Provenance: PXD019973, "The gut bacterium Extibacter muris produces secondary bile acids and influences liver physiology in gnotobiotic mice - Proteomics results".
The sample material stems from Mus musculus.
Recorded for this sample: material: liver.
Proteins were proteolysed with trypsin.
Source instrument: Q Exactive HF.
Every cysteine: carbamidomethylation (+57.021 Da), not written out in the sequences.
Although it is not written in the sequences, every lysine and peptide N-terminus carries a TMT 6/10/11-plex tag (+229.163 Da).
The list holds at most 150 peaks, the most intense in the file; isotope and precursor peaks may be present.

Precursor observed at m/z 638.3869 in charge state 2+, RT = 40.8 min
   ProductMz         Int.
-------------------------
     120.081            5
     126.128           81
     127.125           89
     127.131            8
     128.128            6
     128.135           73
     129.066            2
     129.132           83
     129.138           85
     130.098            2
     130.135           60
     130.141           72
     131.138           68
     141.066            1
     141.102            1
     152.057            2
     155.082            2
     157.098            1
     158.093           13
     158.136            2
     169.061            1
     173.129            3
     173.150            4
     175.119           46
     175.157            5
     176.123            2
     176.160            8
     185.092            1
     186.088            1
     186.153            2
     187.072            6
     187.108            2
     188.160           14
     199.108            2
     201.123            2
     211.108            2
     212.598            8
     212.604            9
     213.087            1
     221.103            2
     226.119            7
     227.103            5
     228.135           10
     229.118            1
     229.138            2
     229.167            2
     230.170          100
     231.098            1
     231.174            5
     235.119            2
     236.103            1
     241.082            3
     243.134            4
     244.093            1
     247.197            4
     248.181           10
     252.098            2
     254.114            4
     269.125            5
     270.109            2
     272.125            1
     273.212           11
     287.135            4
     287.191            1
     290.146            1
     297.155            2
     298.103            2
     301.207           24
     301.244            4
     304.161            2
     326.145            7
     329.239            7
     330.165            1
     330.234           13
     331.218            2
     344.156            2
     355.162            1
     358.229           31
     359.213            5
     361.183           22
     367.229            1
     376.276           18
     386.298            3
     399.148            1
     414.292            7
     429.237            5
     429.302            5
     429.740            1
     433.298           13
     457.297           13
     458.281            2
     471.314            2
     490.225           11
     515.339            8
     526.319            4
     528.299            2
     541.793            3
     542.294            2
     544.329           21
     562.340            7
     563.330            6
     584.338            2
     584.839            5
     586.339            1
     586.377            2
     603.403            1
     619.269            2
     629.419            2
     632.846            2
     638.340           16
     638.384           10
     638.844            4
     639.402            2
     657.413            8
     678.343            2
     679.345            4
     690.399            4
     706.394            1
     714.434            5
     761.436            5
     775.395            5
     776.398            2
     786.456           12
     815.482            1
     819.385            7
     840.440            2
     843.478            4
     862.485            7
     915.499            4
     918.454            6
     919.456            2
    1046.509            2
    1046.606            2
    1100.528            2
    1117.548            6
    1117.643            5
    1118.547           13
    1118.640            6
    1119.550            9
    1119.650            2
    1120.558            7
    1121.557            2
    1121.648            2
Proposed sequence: AITAQEGK (secure)
Modified residues: only the fixed ones; Molecular formula: C50[13C]8H100N12[15N]2O17; Error: -0.6 ppm; Protein: Spectrin alpha chain, erythrocytic 1 (Spta1, P08032); Location: 1440-1447; Neutral mass: 1274.759 Da
Ion assignments: reporter ion (126.128) | reporter ion (127.125) | reporter ion (127.131) | reporter ion (128.128) | reporter ion (128.135) | reporter ion (129.132) | reporter ion (129.138) | reporter ion (130.135) | reporter ion (130.141) | reporter ion (131.138) | tag ion (230.170) | tag ion isotope (231.174) | a1+ (273.212) | b1+ (301.207) | y1+ (376.276) | a2+ (386.298) | b2+ (414.292) | y2+ (433.298) | b3+ (515.339) | y3-H2O+ (544.329) | y3+ (562.340) | b4+ (586.377) | parent++ (638.384) | y4+ (690.399) | b5+ (714.434) | y5+ (761.436) | a6+ (815.482) | b6+ (843.478) | y6+ (862.485)